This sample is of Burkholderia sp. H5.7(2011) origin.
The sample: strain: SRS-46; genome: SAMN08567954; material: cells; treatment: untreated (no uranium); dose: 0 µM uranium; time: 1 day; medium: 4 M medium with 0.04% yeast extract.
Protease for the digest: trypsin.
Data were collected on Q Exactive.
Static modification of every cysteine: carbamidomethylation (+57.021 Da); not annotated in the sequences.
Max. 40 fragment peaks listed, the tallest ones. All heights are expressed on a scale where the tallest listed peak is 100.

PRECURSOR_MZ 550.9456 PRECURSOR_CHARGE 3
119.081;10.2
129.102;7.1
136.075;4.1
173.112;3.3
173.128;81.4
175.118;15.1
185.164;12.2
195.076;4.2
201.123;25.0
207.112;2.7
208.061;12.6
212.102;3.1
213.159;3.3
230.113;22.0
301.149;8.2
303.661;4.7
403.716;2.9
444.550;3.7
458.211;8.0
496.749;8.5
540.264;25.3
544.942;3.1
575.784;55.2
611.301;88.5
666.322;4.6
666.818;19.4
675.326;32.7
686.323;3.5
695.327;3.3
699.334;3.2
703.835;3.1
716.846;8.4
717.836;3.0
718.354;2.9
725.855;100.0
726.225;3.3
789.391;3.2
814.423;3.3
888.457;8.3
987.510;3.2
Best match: SITQAASGEAFRAGER
Match confidence: confident
Modifications: none
Elemental formula: C68H111N23O25
Error: +1.7 ppm
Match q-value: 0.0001
Order not fixed by the main ion series: S1-I2, G8-E9, A10-E15
Fragment annotation:
m/z 725.86: y14++
m/z 611.30: y12++
m/z 173.13: a2+
m/z 575.78: y11++
m/z 675.33: y13++
m/z 540.26: y10++
m/z 201.12: b2+
m/z 230.11: TQ internal
m/z 666.82: y13-NH3++
m/z 175.12: y1+
m/z 496.75: y9++
m/z 716.85: y14-H2O++
m/z 301.15: TQA internal
m/z 666.32: y13-H2O++
m/z 789.39: y7-NH3+
m/z 699.33: b8-NH3+
m/z 544.94: prec-H2O+++
m/z 212.10: TQ-H2O internal
m/z 403.72: y7++